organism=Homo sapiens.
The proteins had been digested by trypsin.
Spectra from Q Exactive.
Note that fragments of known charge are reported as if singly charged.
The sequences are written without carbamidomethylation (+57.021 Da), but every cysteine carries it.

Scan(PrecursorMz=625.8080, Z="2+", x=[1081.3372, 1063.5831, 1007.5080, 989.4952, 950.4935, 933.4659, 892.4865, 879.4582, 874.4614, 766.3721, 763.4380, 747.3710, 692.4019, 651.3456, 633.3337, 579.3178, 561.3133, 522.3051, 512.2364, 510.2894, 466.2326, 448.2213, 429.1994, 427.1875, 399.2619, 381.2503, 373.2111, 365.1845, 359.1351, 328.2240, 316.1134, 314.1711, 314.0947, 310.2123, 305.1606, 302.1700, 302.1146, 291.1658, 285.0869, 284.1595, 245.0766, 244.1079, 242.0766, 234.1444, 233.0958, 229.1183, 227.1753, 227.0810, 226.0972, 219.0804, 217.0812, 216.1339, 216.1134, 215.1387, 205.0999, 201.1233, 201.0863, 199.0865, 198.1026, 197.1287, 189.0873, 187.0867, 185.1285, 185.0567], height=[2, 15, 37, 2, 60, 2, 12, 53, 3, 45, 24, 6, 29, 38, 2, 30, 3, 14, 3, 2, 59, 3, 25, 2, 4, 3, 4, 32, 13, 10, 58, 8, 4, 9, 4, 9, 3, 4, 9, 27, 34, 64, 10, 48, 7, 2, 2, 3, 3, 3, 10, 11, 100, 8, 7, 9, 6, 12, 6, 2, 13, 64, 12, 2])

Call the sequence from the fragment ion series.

From precursor m/z 625.8080 and charge 2+, the neutral mass comes to 1249.601 Da.

y-ion series, C-terminus onward, starting at 19.018 (water plus a proton):
y2 234.1444: +215.1266 = a gap, perhaps K + S
y3 365.1845: +131.0401 = M
y4 466.2326: +101.0481 = T
y5 579.3178: +113.0852 = L/I
y6 692.4019: +113.0841 = L/I
y7 763.4380: +71.0361 = A
y8 892.4865: +129.0485 = E
y9 1007.5080: +115.0215 = D
From the final y ion to the full peptide (MH+): 243.10 = a gap, perhaps D + Q, or E + N, or G + W

b ions in order from the N-terminus, measured from a proton (1.007):
b2 244.1079: +243.1006 = a gap, perhaps D + Q, or E + N, or G + W
b3 359.1351: +115.0272 = D

Reading, N- to C-terminus: {243.1006}DEALLTM{215.1266} (unresolved stretches are given as masses). L stands for leucine or isoleucine, which have the same mass.

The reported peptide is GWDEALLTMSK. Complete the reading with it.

GW accounts for the 243.1006 gap (calc. 243.101).
SK accounts for the 215.1266 gap (calc. 215.127).
Calculated mass 1249.601 Da; observed 1249.601 Da.

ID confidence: 99%
Peak assignments: {"y2": 234.1444, "y3": 365.1845, "y4": 466.2326, "y5": 579.3178, "y6": 692.4019, "y7": 763.4380, "y8": 892.4865, "y9": 1007.5080, "b2": 244.1079, "b3": 359.1351, "y2-H2O": 216.1339, "y4-H2O": 448.2213, "y9-H2O": 989.4952, "b2-H2O": 226.0972, "a2": 216.1134, "internal AL": 185.1285, "internal LT-H2O": 197.1287, "internal EA": 201.0863, "internal TM-CO": 205.0999, "internal LT": 215.1387, "internal DE-CO": 217.0812, "internal MS": 219.0804, "internal LL": 227.1753, "internal TM": 233.0958, "internal DE": 245.0766, "internal WD": 302.1146, "internal LLT-H2O": 310.2123, "internal EAL": 314.1711, "internal DEA": 316.1134, "internal LLT": 328.2240, "internal ALLT": 399.2619, "internal DEAL": 429.1994}